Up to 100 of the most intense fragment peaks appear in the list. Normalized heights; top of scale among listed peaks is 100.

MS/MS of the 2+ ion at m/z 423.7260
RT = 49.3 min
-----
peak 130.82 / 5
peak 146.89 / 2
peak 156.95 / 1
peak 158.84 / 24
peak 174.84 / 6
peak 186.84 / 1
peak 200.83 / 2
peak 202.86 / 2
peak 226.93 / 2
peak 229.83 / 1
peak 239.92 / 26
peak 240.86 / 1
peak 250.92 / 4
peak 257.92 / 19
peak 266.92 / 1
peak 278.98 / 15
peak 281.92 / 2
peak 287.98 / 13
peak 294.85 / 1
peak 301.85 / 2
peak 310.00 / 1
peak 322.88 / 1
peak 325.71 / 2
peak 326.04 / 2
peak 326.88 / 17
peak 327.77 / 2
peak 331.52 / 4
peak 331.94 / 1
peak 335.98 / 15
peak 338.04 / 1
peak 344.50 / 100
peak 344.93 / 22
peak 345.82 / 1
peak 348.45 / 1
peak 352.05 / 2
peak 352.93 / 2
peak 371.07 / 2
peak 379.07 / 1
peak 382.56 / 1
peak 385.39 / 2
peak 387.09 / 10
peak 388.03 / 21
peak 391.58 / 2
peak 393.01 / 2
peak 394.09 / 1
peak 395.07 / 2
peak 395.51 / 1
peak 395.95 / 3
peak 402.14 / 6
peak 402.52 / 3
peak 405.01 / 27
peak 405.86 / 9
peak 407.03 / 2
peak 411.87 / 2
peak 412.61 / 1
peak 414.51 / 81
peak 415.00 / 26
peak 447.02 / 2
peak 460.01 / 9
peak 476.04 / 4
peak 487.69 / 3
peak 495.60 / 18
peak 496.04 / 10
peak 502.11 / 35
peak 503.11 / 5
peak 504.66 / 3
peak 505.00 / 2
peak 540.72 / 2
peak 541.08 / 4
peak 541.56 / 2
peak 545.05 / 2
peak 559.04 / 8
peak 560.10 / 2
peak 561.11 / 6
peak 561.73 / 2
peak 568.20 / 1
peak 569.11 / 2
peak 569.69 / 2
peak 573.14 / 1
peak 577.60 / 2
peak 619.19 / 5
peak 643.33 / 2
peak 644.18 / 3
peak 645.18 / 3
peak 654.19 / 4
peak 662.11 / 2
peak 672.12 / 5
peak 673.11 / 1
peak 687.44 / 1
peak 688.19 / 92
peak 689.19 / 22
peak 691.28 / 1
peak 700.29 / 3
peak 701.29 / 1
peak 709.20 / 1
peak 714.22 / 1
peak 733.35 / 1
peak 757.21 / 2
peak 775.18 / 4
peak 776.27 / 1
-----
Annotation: 130.82 a2; 174.84 y1; 287.98 y2; 326.88 b3-H2O; 344.50 y5²⁺; 344.93 b3; 387.09 y3; 388.03 y6²⁺; 414.51 precursor-H2O²⁺; 460.01 b4; 502.11 y4; 503.11 y4 isotope; 541.08 b5-H2O; 559.04 b5; 560.10 b5 isotope; 644.18 a6; 654.19 b6-H2O; 672.12 b6; 673.11 b6 isotope; 688.19 y5; 689.19 y5 isotope; 775.18 y6; 776.27 y6 isotope
Match: ASWDVLR
Estimated confidence: near certain, 98%
Precursor error: -2.5 ppm | Backbone bonds with an ion: 6 of 6 | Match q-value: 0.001 | Neutral mass: 845.437 Da

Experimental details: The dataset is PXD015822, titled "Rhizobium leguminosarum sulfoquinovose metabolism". The origin of the sample is Rhizobium cf. leguminosarum. Sample details: material: whole cell lysate; treatment: sulfoquinovose. Enzyme used for proteolysis: trypsin. Instrument and fragmentation method: LTQ Orbitrap Elite, CID. Fragments were measured at unit resolution, so match them within 0.5 m/z.